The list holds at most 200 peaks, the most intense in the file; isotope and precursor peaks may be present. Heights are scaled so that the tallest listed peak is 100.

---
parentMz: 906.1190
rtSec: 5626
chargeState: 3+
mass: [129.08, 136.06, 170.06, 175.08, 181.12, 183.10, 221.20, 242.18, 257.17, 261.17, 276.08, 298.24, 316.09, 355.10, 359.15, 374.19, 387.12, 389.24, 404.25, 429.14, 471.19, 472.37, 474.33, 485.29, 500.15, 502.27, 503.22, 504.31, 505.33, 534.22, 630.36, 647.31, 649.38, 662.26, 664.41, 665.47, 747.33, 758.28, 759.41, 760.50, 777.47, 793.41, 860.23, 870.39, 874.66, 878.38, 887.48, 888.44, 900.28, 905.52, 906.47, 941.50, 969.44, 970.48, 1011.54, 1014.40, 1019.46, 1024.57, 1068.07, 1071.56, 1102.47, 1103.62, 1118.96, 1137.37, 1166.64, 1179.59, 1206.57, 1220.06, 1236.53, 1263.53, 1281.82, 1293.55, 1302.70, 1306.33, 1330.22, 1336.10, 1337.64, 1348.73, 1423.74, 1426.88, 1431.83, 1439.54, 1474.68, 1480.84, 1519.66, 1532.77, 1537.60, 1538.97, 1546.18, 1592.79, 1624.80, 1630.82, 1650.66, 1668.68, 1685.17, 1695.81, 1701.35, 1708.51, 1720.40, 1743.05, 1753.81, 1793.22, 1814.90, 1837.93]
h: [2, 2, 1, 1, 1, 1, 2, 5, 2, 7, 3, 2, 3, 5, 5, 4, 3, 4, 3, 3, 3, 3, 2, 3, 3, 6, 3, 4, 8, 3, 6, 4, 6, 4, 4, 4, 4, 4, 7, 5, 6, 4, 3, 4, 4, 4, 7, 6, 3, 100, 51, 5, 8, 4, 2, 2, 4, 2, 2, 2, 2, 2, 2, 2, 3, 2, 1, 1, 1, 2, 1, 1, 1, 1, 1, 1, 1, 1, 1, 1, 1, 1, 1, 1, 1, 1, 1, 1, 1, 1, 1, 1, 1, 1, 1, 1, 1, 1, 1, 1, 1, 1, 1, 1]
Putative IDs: {"TDTGRGNGPLPLGGSGLMEEM[Oxidation]SALLAR": "90%", "TDTGRGNGPLPLGGSGLM[Oxidation]EEMSALLAR": "5%"}
Localization is not certain.
Modifications: oxidation on M21
Precursor error: +1.2 ppm
Intensity explained: 17%
Observed mass: 2715.335 Da
Fragment annotation, taking the likeliest candidate:
y1: 175.08
y3: 359.15
y4: 472.37
y6: 630.36
y7: 777.47
y7 2+: 389.24
y10: 1166.64
y13: 1423.74
y14: 1480.84
y15: 1537.60
y16: 1650.66
y17 2+: 874.66
b8: 759.41
b9 2+: 429.14
b10: 969.44
b10 2+: 485.29
b11 2+: 534.22
b13: 1236.53
b14: 1293.55
b14 2+: 647.31
y15-H2O: 1519.66
b17-H2O: 1532.77
precursor-H2O 3+: 900.28

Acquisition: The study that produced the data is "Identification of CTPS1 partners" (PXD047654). The sample was prepared from Homo sapiens. Experimental condition: strain: HEK293T; material: cells; extract: GFP-Trap immunoprecipitate, on-bead tryptic digest. Protease for the digest: trypsin. The instrument in this experiment was Orbitrap Fusion; ions were fragmented by HCD. Fragment m/z values are accurate only to about 0.5.